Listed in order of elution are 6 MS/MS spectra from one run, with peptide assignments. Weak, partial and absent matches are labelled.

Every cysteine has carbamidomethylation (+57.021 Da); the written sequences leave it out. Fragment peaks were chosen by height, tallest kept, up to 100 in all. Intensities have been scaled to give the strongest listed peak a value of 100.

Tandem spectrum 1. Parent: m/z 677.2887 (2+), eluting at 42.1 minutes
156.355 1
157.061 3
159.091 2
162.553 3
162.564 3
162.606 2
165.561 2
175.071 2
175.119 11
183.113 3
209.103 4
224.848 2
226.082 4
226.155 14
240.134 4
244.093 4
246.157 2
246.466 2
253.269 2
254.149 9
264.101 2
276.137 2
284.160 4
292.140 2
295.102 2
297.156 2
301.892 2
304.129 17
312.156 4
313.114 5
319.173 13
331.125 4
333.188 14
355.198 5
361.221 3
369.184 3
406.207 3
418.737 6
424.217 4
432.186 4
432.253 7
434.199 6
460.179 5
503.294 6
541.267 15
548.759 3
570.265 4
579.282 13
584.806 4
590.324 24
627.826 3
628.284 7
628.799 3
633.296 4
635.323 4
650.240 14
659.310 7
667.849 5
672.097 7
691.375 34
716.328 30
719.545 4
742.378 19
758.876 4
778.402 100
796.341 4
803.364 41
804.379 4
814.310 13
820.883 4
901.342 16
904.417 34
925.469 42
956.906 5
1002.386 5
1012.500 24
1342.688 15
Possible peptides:
- SSS[+79.9663]SFSTSAVSAR: 0.85
- S[+79.9663]SSSFSTSAVSAR: 0.05
Positional isomers that this scan does not fully resolve.
Matched intensity: 40%
Matched peaks for the leading candidate: 175.119 -> y1, 246.157 -> y2, 333.188 -> y3, 432.253 -> y4, 503.294 -> y5, 590.324 -> y6, 691.375 -> y7, 778.402 -> y8, 925.469 -> y9, 1012.500 -> y10, 175.071 -> b2, 541.267 -> y11-H3PO4++, 157.061 -> b2-H2O, 244.093 -> b3-H3PO4, 331.125 -> b4-H3PO4

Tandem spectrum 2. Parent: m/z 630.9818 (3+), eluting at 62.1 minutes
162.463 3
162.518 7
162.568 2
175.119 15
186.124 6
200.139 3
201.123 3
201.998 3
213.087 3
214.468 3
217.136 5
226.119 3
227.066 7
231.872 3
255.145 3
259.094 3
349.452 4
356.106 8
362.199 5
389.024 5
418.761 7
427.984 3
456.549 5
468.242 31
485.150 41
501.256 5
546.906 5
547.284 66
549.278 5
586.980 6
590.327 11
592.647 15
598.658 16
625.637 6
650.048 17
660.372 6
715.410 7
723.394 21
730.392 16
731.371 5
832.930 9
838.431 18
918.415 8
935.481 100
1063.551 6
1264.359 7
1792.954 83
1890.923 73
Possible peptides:
- KGSFGLS[+79.9663]AKPDFLCKR: 0.95
- KGS[+79.9663]FGLSAKPDFLCKR: 0.05
Positional isomers that this scan does not fully resolve.
Matched intensity: 45%
Matched peaks for the leading candidate: 175.119 -> y1, 723.394 -> y5, 362.199 -> y5++, 838.431 -> y6, 935.481 -> y7, 468.242 -> y7++, 1063.551 -> y8, 186.124 -> b2, 590.327 -> b6, 832.930 -> y15-H3PO4++, 255.145 -> b3-H2O, 730.392 -> b8-H3PO4, 1890.923 -> precursor

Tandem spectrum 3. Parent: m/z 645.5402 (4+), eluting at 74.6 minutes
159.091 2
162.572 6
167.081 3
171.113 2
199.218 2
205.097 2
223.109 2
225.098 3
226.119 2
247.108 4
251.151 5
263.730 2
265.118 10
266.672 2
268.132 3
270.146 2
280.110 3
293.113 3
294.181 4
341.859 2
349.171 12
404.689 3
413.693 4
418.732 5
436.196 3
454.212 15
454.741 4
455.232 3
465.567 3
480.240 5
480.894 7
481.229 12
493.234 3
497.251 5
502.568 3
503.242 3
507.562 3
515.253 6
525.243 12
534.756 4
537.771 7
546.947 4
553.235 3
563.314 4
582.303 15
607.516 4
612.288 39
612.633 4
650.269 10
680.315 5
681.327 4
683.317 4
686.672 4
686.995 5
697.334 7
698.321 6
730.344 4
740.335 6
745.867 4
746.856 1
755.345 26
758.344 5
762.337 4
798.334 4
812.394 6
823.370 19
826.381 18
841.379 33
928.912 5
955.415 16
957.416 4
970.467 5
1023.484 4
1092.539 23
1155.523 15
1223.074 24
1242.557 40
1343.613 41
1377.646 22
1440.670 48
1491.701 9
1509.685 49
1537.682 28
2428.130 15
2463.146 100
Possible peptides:
- EYLHSAGTIS[+79.9663]PTSSLEEDKCFK: 0.98
Matched intensity: 48%
Matched peaks: 294.181 -> y2, 454.212 -> y3, 582.303 -> y4, 697.334 -> y5, 349.171 -> y5++, 826.381 -> y6, 413.693 -> y6++, 955.415 -> y7, 534.756 -> y8++, 1155.523 -> y9, 1242.557 -> y10, 1343.613 -> y11, 1440.670 -> y12, 480.894 -> y12+++, 293.113 -> b2, 758.344 -> b7, 680.315 -> y5-NH3, 404.689 -> y6-H2O++, 1509.685 -> y13-H3PO4, 755.345 -> y13-H3PO4++, 525.243 -> b4-H2O, 683.317 -> b6-H2O, 740.335 -> b7-H2O, 841.379 -> b8-H2O, 265.118 -> a2, 225.098 -> int HS, 251.151 -> int LH, 481.229 -> y12+++ iso1

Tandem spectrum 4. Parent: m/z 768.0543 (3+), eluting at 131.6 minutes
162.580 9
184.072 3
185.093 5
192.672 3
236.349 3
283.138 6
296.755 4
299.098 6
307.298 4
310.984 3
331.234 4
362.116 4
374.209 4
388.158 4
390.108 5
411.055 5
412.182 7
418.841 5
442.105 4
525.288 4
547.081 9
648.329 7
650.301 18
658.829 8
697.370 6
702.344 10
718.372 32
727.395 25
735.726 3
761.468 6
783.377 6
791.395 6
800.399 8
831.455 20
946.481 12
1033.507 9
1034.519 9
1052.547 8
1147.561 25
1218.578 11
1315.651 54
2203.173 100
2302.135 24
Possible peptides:
- DNCLLLAVSPANSDLANSDALK at M+1: 0.90
Matched intensity: 40%
Matched peaks: 331.234 -> y3, 718.372 -> y7, 831.455 -> y8, 946.481 -> y9, 1033.507 -> y10, 1147.561 -> y11, 1218.578 -> y12, 1315.651 -> y13, 390.108 -> b3, 800.399 -> b7, 783.377 -> b7-NH3, 362.116 -> a3, 283.138 -> int PAN, 1034.519 -> y10 iso1

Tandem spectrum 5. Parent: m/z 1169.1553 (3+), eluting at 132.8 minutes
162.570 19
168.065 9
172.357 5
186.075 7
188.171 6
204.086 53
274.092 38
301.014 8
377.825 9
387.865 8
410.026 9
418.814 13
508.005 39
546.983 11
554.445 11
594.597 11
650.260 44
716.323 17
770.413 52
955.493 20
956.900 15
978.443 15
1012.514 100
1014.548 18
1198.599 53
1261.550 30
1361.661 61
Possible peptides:
- RTGS[+79.9663]YEGTLDGDMSGAGDMYYWGGGAPLAQGER: 0.20
- RTGSYEGT[+79.9663]LDGDMSGAGDMYYWGGGAPLAQGER: 0.10
- RT[+79.9663]GSYEGTLDGDMSGAGDMYYWGGGAPLAQGER: 0.10
- RTGSYEGTLDGDMS[+79.9663]GAGDMYYWGGGAPLAQGER: 0.10
- something else: 0.50
Positional isomers that this scan does not fully resolve.
Matched peaks for the leading candidate: 770.413 -> y7, 955.493 -> y10, 1012.514 -> y11, 1198.599 -> y12, 1361.661 -> y13, 978.443 -> y19++

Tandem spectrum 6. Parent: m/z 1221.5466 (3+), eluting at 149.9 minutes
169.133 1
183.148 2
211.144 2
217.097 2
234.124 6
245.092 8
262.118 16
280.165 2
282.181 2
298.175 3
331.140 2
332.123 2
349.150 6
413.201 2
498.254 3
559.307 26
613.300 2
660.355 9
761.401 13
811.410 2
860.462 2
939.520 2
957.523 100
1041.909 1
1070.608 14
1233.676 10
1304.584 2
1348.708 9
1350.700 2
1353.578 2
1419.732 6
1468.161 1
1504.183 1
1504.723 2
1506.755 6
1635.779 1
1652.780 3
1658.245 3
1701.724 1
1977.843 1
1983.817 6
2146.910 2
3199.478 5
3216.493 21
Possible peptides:
- NFSPLATDIMSHTCGS[+79.9663]LDESADYLPVTTPSVEK: 0.35
- NFSPLATDIMS[+79.9663]HTCGSLDESADYLPVTTPSVEK: 0.25
- NFSPLATDIMSHT[+79.9663]CGSLDESADYLPVTTPSVEK: 0.15
- NFSPLAT[+79.9663]DIMSHTCGSLDESADYLPVTTPSVEK: 0.15
Positional isomers that this scan does not fully resolve.
From protein: Microtubule-associated protein (LOC113053035, A0A6P6KM76)
Matched peaks for the leading candidate: 559.307 -> y5, 660.355 -> y6, 761.401 -> y7, 860.462 -> y8, 957.523 -> y9, 1070.608 -> y10, 1233.676 -> y11, 1348.708 -> y12, 1419.732 -> y13, 1506.755 -> y14, 262.118 -> b2, 349.150 -> b3, 939.520 -> y9-H2O, 1468.161 -> y27-H3PO4++, 3216.493 -> y30-H3PO4, 245.092 -> b2-NH3, 331.140 -> b3-H2O, 332.123 -> b3-NH3, 613.300 -> b6-NH3, 1701.724 -> b16-H3PO4, 234.124 -> a2, 183.148 -> int PL-CO, 211.144 -> int PL, 280.165 -> int SPL-H2O, 282.181 -> int PLA, 298.175 -> int SPL, 413.201 -> int PSVE, 498.254 -> int PLATD

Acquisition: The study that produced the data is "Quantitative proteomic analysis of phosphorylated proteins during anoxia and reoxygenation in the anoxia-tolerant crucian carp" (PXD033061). Taxonomy: Carassius carassius. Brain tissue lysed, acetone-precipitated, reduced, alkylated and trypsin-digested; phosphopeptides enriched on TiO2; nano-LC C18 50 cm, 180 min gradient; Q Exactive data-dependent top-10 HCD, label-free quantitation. Sample details: material: brain; extract: phosphopeptides (TiO2 enrichment). Proteins were proteolysed with trypsin. Recorded on Q Exactive.